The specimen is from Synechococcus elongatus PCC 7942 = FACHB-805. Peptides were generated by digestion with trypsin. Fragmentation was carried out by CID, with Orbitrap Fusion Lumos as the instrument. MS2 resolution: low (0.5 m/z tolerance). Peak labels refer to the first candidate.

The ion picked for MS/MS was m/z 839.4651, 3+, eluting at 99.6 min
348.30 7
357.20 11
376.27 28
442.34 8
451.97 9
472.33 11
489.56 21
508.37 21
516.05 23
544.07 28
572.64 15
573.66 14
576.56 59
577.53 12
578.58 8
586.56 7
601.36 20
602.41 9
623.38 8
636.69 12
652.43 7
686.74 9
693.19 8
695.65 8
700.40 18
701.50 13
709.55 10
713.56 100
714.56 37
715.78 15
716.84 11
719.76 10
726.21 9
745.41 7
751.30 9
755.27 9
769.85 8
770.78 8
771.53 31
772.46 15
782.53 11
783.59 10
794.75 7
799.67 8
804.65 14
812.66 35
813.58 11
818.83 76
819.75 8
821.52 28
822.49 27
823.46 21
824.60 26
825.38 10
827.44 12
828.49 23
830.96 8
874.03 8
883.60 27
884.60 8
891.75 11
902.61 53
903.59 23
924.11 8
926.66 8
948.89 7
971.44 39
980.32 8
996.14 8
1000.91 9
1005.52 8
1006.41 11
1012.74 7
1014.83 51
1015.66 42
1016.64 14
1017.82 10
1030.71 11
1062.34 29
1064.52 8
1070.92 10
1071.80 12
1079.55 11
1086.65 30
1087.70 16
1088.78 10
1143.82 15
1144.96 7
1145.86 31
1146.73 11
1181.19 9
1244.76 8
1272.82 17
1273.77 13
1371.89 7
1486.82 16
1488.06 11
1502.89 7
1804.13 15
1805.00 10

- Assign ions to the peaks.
  - y(1) +K(tmt), 376.27
- y(2) +L, 489.56
- y(3) +S, 576.56
- y(4) +H, 713.56
- y(5) +V, 812.66
- y(6) +A, 883.60
- y(6)++, 442.34
- y(7) +F, 1030.71
- y(7)++, 516.05
- y(8) +D, 1145.86
- y(9) +V, 1244.76
- y(18)++, 1079.55
- b(2) +(tmt)-EL, 472.33
- b(3) +E, 601.36
- b(4) +V, 700.40
- b(5) +A, 771.53
- b(8) +MLA, 1086.65
- b(9) +G, 1143.82
- b(9)++, 572.64
- b(10) +E, 1272.82
- b(11) +V, 1371.89
- b(11)++, 686.74
- b(12) +D, 1486.82
- b(15) +FAV, 1804.13
- b(16)++ +H, 971.44
- b(17)++ +S, 1014.83
- y(4)-H2O, 695.65
- y(5)-H2O, 794.75
- y(7)-H2O, 1012.74
- b(18)-H2O++, 1062.34
- b(6) or b(15)++, 902.61
- y(3) isotope, 577.53
- b(3) isotope, 602.41
- y(4) isotope, 714.56
- b(5) isotope, 772.46
- y(5) isotope, 813.58
- b(8) isotope, 1087.70
- b(9) isotope, 1144.96
- y(8) isotope, 1146.73
- b(10) isotope, 1273.77
- b(15) isotope, 1805.00

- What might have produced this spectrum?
  (tmt)-ELEVAMLAGEVDFAVHSLK(tmt), 99%

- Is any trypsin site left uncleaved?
  No missed sites.